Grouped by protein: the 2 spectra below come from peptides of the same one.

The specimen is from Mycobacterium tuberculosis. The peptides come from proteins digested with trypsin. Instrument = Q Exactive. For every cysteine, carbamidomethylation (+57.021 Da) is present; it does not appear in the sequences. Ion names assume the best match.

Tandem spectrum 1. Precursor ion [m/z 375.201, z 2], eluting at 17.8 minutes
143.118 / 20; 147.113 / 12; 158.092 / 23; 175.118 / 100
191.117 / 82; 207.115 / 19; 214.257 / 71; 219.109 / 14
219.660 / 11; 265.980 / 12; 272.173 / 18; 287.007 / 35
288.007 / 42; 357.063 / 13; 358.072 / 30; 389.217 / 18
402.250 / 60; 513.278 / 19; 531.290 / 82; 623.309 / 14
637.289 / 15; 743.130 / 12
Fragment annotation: 175.118 = y(1) | 402.250 = y(4) | 531.290 = y(5) | 219.109 = b(2) | 158.092 = y(1)-NH3 | 513.278 = y(5)-H2O | 191.117 = a(2)
ID: AFEGAVR 90%

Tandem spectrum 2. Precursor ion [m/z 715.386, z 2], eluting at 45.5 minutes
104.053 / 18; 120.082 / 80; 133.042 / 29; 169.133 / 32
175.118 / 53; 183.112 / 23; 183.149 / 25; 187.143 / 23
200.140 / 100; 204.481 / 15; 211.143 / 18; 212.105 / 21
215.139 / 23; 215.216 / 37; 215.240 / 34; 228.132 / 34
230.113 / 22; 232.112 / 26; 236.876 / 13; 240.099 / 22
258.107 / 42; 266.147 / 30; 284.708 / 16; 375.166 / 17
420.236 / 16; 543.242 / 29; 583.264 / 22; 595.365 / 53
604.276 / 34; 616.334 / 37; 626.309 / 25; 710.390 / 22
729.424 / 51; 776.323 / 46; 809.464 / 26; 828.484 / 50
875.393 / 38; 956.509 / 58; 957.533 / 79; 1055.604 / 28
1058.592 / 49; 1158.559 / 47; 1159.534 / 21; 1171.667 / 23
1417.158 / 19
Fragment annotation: 175.118 = y(1) | 595.365 = y(5) | 710.390 = y(6) | 809.464 = y(7) | 1055.604 = y(9) | 215.139 = b(2) | 375.166 = b(3) | 187.143 = a(2) | 120.082 = immonium F | 133.042 = immonium C(cam)
ID: LTCVFVDHGLLR 90%; QEITEVIALQER as its M+1 isotope 5%
Another sequence also explains some of the peaks.

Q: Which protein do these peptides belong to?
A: GMP synthase [glutamine-hydrolyzing] (guaA, P9WMS7).

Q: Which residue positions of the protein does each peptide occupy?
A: LTCVFVDHGLLR (253-264), AFEGAVR (316-322).

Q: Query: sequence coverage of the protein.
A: 4% coverage, from 19 of 525 residues.